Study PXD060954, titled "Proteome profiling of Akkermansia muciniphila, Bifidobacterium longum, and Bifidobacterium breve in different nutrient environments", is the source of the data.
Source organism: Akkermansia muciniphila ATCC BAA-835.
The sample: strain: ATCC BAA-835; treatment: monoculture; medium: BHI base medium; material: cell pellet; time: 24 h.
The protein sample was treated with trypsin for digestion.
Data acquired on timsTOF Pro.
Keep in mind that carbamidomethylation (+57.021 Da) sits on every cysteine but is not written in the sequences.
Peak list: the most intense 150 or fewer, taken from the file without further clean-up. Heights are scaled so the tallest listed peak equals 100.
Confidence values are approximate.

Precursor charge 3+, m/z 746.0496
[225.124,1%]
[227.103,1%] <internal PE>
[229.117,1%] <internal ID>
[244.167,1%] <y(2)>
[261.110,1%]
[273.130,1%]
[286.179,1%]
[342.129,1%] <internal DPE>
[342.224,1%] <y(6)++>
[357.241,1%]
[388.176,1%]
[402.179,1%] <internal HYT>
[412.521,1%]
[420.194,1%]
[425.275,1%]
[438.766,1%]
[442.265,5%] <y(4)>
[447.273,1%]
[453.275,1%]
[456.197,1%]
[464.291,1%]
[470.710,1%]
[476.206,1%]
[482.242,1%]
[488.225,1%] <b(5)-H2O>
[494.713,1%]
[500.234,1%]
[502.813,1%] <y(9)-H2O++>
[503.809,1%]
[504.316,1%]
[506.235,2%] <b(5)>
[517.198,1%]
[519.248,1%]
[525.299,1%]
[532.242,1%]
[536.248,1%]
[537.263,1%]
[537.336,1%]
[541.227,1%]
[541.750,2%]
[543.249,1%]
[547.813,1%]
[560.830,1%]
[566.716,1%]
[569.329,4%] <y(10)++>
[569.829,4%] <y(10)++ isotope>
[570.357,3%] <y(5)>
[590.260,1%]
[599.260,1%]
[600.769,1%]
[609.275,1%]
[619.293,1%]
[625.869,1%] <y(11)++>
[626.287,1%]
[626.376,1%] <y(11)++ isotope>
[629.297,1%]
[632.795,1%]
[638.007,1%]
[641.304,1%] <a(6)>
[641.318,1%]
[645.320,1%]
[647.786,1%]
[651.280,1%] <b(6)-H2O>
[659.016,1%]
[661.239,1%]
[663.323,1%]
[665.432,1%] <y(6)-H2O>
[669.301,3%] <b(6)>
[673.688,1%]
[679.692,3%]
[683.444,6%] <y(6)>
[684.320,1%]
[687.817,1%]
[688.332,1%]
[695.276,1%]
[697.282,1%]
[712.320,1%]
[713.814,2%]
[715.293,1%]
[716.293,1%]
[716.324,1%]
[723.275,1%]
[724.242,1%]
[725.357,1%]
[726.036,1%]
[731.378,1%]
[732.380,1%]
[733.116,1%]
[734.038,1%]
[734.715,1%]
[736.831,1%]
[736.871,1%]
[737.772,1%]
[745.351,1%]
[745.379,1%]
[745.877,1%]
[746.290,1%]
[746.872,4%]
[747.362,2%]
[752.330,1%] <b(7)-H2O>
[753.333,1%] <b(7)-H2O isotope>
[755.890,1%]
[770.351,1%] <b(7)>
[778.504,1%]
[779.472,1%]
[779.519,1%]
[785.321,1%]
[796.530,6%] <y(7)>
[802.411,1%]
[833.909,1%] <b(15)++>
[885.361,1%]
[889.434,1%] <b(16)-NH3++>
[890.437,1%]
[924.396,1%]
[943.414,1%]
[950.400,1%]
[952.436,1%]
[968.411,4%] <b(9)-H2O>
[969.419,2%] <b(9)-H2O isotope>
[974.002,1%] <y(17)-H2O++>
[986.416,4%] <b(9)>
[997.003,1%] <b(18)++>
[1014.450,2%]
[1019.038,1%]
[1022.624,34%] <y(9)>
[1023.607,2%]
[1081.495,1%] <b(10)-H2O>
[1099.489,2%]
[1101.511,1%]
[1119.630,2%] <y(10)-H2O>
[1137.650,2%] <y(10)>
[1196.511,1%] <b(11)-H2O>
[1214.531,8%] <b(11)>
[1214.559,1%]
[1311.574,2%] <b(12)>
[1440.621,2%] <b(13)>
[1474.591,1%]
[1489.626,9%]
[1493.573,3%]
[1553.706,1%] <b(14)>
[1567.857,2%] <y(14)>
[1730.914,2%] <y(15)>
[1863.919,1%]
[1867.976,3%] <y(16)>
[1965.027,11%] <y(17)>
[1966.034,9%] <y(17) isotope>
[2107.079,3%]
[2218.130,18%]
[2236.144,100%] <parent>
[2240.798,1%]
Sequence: EAAPHYTDTIDPELIKPTPK (99%)
PTMs: none
Monoisotopic mass: 2235.1423 Da
Intensity explained: 69%
Bond coverage: 14 of 19
From protein: Catalase (Amuc_2070, B2UPA8)
Organism: Akkermansia muciniphila
Observed mass: 2235.127 Da